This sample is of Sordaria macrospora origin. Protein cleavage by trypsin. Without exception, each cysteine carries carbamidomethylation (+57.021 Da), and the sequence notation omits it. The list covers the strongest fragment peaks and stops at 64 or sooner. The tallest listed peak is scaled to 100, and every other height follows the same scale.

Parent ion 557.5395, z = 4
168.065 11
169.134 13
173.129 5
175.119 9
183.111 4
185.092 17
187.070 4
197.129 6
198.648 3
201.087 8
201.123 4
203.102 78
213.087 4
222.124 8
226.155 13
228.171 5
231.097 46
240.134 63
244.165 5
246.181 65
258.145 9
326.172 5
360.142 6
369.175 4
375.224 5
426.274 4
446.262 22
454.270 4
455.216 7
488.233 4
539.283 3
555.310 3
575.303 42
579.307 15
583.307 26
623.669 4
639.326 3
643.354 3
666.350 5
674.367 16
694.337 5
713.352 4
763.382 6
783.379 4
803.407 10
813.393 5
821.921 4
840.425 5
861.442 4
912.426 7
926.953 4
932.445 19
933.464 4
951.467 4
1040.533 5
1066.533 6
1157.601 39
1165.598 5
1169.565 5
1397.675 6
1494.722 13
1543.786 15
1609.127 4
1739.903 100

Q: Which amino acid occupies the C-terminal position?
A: K, lysine.

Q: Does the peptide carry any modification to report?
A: No.

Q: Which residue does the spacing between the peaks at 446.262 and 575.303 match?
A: The gap equals 129.041 and corresponds to glutamate (E), which has a residue mass of 129.043.

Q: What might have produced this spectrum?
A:
1. TEEKPVEEKPKEEVEAEVK, very high

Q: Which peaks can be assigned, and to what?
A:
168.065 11 none
169.134 13 PV-CO internal
173.129 5 none
175.119 9 none
183.111 4 none
185.092 17 none
187.070 4 none
197.129 6 PV internal
198.648 3 none
201.087 8 EA internal
201.123 4 none
203.102 78 a2+
213.087 4 b2-H2O+
222.124 8 none
226.155 13 KP internal
228.171 5 y2-H2O+
231.097 46 b2+
240.134 63 EK-H2O internal
244.165 5 none
246.181 65 y2+
258.145 9 EK internal
326.172 5 PVE internal
360.142 6 b3+
369.175 4 none
375.224 5 y3+
426.274 4 none
446.262 22 y4+
454.270 4 none
455.216 7 none
488.233 4 b4+
539.283 3 none
555.310 3 none
575.303 42 y5+
579.307 15 y10++
583.307 26 PVEEK internal
623.669 4 none
639.326 3 none
643.354 3 y11++
666.350 5 y17+++
674.367 16 y6+
694.337 5 b18+++
713.352 4 none
763.382 6 y13-H2O++
783.379 4 none
803.407 10 y7+
813.393 5 b7+
821.921 4 y14++
840.425 5 none
861.442 4 y15-H2O++
912.426 7 none
926.953 4 b16++
932.445 19 y8+
933.464 4 none
951.467 4 none
1040.533 5 none
1066.533 6 none
1157.601 39 y10+
1165.598 5 none
1169.565 5 none
1397.675 6 none
1494.722 13 none
1543.786 15 y13+
1609.127 4 none
1739.903 100 y15+

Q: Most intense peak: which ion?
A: The identity of the m/z 1739.903 peak is y15+: the last 15 residues (PVEEKPKEEVEAEVK), charge 1+.

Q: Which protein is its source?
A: Altered inheritance of mitochondria protein 21 (SMACR_03393, A0A8S8ZTY2), residues 869 to 887.

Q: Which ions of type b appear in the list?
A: b2, b3, b4, b7, b16 and b18.